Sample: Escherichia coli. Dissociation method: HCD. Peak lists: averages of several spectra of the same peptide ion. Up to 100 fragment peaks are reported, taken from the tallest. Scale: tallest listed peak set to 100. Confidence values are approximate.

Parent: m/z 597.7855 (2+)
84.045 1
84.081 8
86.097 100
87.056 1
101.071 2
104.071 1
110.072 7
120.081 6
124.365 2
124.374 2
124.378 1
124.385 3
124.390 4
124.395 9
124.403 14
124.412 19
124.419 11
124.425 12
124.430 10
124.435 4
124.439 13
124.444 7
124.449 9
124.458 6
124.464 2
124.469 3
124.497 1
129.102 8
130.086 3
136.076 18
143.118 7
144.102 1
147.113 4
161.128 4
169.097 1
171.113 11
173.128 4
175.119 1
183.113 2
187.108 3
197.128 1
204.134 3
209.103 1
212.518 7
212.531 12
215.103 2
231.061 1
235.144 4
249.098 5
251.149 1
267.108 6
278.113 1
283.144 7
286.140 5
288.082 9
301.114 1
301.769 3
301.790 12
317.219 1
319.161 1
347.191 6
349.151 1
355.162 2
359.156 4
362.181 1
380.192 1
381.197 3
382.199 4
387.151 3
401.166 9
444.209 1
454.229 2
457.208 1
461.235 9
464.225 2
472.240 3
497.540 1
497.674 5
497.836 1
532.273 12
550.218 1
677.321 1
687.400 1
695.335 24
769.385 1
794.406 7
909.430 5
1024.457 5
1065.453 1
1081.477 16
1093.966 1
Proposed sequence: IGDDVYANGE[+14.0157]K 75% / IGDDVYANGEK[+14.0157] 25%
From protein: Ribosomal protein uL16 3-hydroxylase (roxA, P27431)
Residues: 314-324
Taxon: Escherichia coli
Labelled peaks, assuming the first:
- 147.113: y1
- 347.191: y3
- 461.235: y4
- 532.273: y5
- 695.335: y6
- 794.406: y7
- 909.430: y8
- 1024.457: y9
- 1081.477: y10
- 171.113: b2
- 286.140: b3
- 401.166: b4
- 129.102: y1-H2O
- 130.086: y1-NH3
- 444.209: y4-NH3
- 677.321: y6-H2O
- 143.118: a2
- 187.108: internal DV-CO
- 215.103: internal DV
- 231.061: internal DD
- 288.082: internal GDD
- 349.151: internal YAN
- 387.151: internal GDDV
- 84.081: K-NH3 immonium
- 86.097: L/I immonium
- 87.056: N immonium
- 136.076: Y immonium